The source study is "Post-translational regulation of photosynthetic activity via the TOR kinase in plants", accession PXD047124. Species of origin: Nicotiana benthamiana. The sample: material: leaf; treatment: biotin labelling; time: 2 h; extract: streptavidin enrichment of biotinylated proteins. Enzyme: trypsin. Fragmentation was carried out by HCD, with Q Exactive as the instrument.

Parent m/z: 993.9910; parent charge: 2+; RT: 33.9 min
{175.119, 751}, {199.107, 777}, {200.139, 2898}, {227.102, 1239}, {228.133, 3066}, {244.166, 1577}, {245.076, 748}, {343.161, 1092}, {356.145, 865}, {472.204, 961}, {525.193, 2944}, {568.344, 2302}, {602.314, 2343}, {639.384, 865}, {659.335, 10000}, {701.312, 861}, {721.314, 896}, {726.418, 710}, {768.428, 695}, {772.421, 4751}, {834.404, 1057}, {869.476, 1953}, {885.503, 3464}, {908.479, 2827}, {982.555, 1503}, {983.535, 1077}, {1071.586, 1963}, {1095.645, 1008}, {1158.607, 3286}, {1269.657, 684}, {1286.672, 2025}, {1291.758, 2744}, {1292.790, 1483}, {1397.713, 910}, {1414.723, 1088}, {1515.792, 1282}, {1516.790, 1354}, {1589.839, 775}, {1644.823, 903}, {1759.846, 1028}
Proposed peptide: NLDETQQSWLLGPTEQK (99%)
Modified residues: none | Chemical formula: C86H135N23O31 | Theoretical neutral mass: 1985.9694 Da | Precursor error: -1.0 ppm | Explained intensity: 63% | Bond coverage: 11 of 16 | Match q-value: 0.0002
Fragment assignments:
internal PT	199.107
a2	200.139
b2	228.133
internal DE	245.076
b3	343.161
b4	472.204
y5	602.314
y6	659.335
b6	701.312
y7	772.421
y8	885.503
y9	1071.586
y10	1158.607
y11-NH3	1269.657
y11	1286.672
y12-NH3	1397.713
y12	1414.723
y13	1515.792
y13 iso1	1516.790
y14	1644.823
y15	1759.846